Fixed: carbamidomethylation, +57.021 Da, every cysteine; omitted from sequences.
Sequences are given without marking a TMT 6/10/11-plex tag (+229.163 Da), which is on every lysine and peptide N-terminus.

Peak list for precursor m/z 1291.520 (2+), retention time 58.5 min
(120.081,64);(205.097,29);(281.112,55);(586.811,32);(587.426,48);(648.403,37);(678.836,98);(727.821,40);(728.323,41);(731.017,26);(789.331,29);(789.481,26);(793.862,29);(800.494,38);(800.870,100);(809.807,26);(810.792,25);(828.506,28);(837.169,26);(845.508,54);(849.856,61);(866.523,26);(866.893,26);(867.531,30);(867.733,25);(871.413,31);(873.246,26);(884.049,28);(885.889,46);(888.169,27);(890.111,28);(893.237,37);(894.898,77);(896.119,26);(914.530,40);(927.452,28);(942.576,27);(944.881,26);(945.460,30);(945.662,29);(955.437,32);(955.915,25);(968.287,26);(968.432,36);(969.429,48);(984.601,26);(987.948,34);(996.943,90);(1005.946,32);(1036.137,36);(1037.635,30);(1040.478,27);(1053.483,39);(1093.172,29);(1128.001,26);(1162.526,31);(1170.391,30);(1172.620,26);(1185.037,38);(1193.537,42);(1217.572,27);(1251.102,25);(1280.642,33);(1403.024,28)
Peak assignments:
- 281.112: y2
- 587.426: b1
- 845.508: b3
- 914.530: b4-H3PO4
- 1172.620: b6-H3PO4
- 727.821: b8-H3PO4^2
- 849.856: b10-H3PO4^2
- 120.081: Imm-F
- 728.323: b8-H3PO4^2 M+1
Ranked matches:
#1 KEES(+79.97)EES(+79.97)DEDMGFGLFD, probability 90%
Molecular formula: C98[13C]8H160N20[15N]2O46P2S; Explained intensity: 18%; Cleavages seen: 3 of 16; Order not shown by the fragments: S4-L15, F16-D17

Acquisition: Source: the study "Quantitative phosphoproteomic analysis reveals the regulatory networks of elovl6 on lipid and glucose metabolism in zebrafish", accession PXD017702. The sample was sourced from Danio rerio. Digestion of the proteins employed trypsin. Measured on Q Exactive Plus (HCD).